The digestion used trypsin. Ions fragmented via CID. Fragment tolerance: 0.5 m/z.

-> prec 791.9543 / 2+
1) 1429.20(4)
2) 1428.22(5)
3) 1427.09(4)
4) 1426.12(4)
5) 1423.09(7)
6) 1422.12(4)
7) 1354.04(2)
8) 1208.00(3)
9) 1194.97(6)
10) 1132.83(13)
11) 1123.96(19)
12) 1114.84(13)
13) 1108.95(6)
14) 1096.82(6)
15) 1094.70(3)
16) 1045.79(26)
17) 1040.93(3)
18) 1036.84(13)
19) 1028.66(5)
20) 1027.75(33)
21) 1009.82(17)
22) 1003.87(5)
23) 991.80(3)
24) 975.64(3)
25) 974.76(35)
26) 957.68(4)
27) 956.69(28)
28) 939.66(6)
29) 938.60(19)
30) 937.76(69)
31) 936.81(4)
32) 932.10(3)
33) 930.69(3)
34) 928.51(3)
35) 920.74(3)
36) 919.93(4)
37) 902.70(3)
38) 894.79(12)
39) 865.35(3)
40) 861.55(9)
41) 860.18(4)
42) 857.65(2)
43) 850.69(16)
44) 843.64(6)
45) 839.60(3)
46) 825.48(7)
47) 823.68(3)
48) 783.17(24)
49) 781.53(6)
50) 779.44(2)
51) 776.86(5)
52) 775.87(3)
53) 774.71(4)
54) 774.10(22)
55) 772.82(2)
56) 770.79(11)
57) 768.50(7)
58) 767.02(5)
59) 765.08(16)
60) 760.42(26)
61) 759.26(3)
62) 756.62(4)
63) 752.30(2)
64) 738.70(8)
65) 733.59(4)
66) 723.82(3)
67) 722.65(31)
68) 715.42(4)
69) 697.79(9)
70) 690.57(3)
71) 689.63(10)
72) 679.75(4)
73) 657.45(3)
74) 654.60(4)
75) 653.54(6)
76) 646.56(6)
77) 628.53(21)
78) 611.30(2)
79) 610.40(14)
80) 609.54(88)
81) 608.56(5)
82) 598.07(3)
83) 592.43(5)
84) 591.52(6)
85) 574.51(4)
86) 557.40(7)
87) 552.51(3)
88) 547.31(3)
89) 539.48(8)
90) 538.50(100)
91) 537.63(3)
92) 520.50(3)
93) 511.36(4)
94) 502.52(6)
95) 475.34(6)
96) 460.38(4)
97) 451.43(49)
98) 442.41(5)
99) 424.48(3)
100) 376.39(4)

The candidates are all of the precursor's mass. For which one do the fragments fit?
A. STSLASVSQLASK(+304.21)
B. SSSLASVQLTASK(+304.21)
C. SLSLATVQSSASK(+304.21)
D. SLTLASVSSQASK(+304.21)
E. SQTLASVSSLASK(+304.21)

Candidate A.

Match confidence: 0.99
Ion assignments: 538.50 y2; 609.54 y3; 937.76 y6; 451.43 y1; 974.76 b10; 1027.75 b11-H2O; 722.65 y4; 956.69 b10-H2O; 1045.79 b11; 783.17 parent-H2O(2+); 628.53 b7-H2O; 1123.96 y8; 938.60 y6 M+1; 850.69 y5; 610.40 y3 M+1; 1114.84 b12-H2O; 1036.84 y7; 1132.83 b12; 861.55 b9; 539.48 y2 M+1; 646.56 b7; 843.64 b9-H2O; 1194.97 y9; 591.52 y3-H2O; 442.41 b5-H2O; 460.38 b5; 733.59 b8; 520.50 y2-H2O; 975.64 b10 M+1; 723.82 y4 M+1